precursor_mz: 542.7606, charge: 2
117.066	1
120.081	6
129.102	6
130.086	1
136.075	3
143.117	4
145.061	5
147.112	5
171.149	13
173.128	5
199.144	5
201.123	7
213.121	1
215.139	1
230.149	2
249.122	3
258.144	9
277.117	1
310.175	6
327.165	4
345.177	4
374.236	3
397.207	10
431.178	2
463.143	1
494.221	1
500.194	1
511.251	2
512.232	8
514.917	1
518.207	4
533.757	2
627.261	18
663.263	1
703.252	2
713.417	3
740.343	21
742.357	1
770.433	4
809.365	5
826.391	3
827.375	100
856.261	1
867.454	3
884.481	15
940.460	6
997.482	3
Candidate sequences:
1. SGISLDN(deam)SYK: 99%
Share of listed intensity explained: 75%; Bond coverage: 9 of 9; From protein: Caspase-3 (CASP3, P42574); Residues: 29-38
Identified fragments:
117.066	1 <a2>
120.081	6 <?>
129.102	6 <y1-H2O>
130.086	1 <y1-NH3>
136.075	3 <Imm-Y>
143.117	4 <?>
145.061	5 <b2>
147.112	5 <y1>
171.149	13 <?>
173.128	5 <internal-IS-CO>
199.144	5 <?>
201.123	7 <internal-IS>
213.121	1 <?>
215.139	1 <?>
230.149	2 <a3>
249.122	3 <?>
258.144	9 <b3>
277.117	1 <?>
310.175	6 <y2>
327.165	4 <b4-H2O>
345.177	4 <b4>
374.236	3 <?>
397.207	10 <y3>
431.178	2 <internal-SLDN(deam)>
463.143	1 <?>
494.221	1 <y4-H2O>
500.194	1 <?>
511.251	2 <?>
512.232	8 <y4>
514.917	1 <?>
518.207	4 <?>
533.757	2 <p-H2O²⁺>
627.261	18 <y5>
663.263	1 <?>
703.252	2 <?>
713.417	3 <?>
740.343	21 <y6>
742.357	1 <?>
770.433	4 <?>
809.365	5 <y7-H2O>
826.391	3 <?>
827.375	100 <y7>
856.261	1 <?>
867.454	3 <?>
884.481	15 <?>
940.460	6 <y8>
997.482	3 <y9>

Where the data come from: The sample was obtained from Homo sapiens. For these spectra the fragmentation method was HCD.